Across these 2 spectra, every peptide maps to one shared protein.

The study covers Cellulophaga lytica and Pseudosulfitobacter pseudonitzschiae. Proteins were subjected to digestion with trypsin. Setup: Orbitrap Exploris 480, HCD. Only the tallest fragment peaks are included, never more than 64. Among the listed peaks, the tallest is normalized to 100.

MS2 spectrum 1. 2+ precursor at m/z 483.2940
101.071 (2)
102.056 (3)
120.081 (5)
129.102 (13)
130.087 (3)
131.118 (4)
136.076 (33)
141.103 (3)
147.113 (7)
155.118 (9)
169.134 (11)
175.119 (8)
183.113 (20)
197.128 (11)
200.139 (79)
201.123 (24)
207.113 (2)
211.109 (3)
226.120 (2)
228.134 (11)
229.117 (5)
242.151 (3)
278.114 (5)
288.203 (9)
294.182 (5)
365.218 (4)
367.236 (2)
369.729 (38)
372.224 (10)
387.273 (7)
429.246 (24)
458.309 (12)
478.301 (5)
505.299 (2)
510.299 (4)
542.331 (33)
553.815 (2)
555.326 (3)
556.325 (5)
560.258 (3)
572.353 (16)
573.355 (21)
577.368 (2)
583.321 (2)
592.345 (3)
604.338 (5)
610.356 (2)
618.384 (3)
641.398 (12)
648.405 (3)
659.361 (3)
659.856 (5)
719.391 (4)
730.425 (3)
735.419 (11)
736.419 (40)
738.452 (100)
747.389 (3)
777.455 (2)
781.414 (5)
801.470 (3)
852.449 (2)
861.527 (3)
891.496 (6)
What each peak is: y1 (147.113); y3 (372.224); y4 (429.246); y5 (542.331); y6 (641.398); y7 (738.452); y7^2 (369.729); b2 (228.134); y1-18 (129.102); y1-17 (130.087); b2-17 (211.109); b8-18 (801.470); a2 (200.139); int(PV-28) (169.134); int(PV) (197.128); int(PQ) (226.120); int(PVIG) (367.236); int(PVIGPQ) (592.345); imm(Q) (101.071)
Top candidate: NIPVIGPQK (99%)
Probably mixed in: IQTSKNEAVLAFK, 3+, precursor 483.61. Ions: b2 (242.151); y2 (294.182); y3 (365.218); y4 (478.301); y5 (577.368); y6 (648.405); y7 (777.455); y8 (891.496)

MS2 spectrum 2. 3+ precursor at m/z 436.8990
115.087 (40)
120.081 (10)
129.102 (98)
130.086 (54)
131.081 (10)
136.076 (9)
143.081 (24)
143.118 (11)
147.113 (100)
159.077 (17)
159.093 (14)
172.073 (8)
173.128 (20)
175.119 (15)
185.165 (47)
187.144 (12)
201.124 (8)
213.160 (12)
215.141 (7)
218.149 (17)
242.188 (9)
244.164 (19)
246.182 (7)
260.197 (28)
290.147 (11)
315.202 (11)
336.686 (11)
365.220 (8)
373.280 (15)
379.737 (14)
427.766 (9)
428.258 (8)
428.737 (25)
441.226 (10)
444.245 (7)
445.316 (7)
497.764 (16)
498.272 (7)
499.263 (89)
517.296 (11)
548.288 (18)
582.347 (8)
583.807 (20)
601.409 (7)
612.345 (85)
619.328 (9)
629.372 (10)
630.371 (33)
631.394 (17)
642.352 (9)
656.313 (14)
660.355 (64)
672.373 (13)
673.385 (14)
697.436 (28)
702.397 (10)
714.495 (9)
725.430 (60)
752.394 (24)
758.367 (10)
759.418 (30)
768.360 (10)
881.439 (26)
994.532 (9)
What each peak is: y1 (147.113); y2 (218.149); y3 (365.220); y7 (752.394); y8 (881.439); y8^2 (441.226); y9 (994.532); y9^2 (497.764); y10^2 (548.288); y11^2 (583.807); y12^2 (619.328); b2 (143.081); b5 (428.258); y1-18 (129.102); y1-17 (130.086); y2-17 (201.124); a2 (115.087); imm(F) (120.081)
Top candidate: AAATLEGSKDFAK (99%)

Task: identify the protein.
Phosphoribosylamine--glycine ligase (purD, F0RHE9, Cellulophaga lytica).

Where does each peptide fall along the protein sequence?
NIPVIGPQK (90-98), AAATLEGSKDFAK (99-111).

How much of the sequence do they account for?
22 out of 423 residues (5%).